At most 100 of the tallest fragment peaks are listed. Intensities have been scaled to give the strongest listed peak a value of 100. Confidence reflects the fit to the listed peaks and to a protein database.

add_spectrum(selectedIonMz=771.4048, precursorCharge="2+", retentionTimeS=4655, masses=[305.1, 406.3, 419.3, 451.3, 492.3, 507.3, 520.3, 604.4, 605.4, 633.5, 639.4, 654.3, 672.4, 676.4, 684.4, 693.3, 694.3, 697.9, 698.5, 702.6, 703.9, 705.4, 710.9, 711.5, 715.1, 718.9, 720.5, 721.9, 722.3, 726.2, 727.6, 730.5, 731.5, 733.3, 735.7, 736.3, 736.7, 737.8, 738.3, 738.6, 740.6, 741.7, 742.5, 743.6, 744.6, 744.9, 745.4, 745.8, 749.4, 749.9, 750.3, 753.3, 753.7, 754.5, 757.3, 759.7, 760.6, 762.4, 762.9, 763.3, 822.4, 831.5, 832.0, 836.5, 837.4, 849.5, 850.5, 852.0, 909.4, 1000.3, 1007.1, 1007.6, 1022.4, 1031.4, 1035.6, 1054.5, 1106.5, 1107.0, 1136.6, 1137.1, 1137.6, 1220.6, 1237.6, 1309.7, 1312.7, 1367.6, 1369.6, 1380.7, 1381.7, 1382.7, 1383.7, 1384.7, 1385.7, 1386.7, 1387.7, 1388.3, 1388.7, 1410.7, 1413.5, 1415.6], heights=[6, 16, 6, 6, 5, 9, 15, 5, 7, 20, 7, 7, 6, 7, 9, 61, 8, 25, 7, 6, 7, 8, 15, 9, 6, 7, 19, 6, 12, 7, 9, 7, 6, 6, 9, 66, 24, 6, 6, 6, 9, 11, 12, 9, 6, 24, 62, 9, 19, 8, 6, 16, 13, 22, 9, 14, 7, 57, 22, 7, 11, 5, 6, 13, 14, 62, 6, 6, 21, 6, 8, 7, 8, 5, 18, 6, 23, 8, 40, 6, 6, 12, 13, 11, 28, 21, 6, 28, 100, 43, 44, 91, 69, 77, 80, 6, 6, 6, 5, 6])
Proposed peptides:
1. [+304.2071]-TNLSEWANFR (0.99)
PTMs: a TMTpro tag on the N-terminus
Formula: C63[13C]7H105N17[15N]2O20
Theoretical neutral mass: 1540.7959 Da
Precursor mass error: -0.5 ppm
Explained intensity: 27%
Backbone bonds with an ion: 9 of 9
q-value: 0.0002
From protein: N-carbamoylputrescine amidase (KY5_6137c, A0A291QI86)
Position in protein: 107-116
Organism: Streptomyces formicae
Precursor neutral mass: 1540.795 Da
Order not shown by the fragments: none
Labelled peaks: {"b5": 849.5, "y5": 693.3, "precursor-H2O++": 762.4, "y9": 1136.6, "b7": 1106.5, "y7": 909.4, "b9": 1367.6, "b3": 633.5, "b4": 720.5, "b6": 1035.6, "b1": 406.3, "b2": 520.3, "b8": 1220.6, "y6": 822.4, "y4": 507.3, "y8": 1022.4, "y5 M+1": 694.3, "y5-NH3": 676.4, "a6": 1007.6, "a3": 605.4, "b5 M+1": 850.5, "b4-H2O": 702.6, "y2-NH3": 305.1, "b5-H2O": 831.5, "a2": 492.3}

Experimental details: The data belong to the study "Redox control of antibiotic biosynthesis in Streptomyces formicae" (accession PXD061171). The sample analysed here came from Streptomyces formicae. Sample details: material: whole-cell biomass; medium: SFM agar; time: 5 days growth. The proteins were cleaved with trypsin. Spectra were acquired by CID fragmentation; the instrument was Orbitrap Eclipse. Expect fragment mass errors of up to 0.5 m/z.